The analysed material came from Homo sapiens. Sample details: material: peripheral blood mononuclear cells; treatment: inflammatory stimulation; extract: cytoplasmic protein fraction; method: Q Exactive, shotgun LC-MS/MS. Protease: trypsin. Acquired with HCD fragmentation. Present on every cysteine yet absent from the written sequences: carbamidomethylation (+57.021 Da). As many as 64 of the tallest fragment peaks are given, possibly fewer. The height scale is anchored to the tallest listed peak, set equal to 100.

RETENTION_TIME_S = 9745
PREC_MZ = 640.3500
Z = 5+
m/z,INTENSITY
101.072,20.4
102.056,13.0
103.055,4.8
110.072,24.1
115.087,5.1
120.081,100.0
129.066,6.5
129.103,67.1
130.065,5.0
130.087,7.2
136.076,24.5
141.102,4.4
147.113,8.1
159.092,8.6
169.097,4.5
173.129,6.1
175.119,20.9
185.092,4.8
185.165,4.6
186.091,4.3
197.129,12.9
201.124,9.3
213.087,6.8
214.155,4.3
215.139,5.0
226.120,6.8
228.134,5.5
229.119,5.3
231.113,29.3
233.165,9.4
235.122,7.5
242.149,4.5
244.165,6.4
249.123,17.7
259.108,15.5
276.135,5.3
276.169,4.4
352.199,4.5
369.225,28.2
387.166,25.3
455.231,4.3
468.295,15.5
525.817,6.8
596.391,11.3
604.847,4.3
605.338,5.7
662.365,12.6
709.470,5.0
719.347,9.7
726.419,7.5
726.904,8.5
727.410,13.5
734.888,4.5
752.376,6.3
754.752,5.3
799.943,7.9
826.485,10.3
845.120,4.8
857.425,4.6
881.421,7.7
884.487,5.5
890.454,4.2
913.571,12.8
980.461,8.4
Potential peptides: {"EFQLFSSPHGKDLLFKDSAHGFLKVPPR": "90%"}
PTMs: none
Theoretical neutral mass: 3196.6822 Da
Explained intensity: 57%
Bond coverage: 14 of 27
Species: Homo sapiens
Neutral mass: 3196.714 Da
Order not fixed by the main ion series: E1-F5, S7-P8, H9-L14, S18-A19, G21-F22
Peak assignments: 101.072 immonium Q; 102.056 a1; 110.072 immonium H; 120.081 immonium F; 175.119 y1; 185.092 internal SP; 197.129 internal VP; 201.124 internal DL-CO; 214.155 internal QL-CO; 229.119 internal DL; 235.122 internal PH; 242.149 internal QL; 249.123 a2; 259.108 b2-H2O; 276.135 internal FQ; 276.169 internal FK; 352.199 y3-NH3; 369.225 y3; 387.166 b3-H2O; 468.295 y4; 525.817 y9 2+; 596.391 y5; 604.847 y11 2+; 662.365 y12 2+; 709.470 y6; 726.419 y13 2+; 752.376 b6; 754.752 y20 3+; 799.943 y14 2+; 845.120 y23 3+; 913.571 y8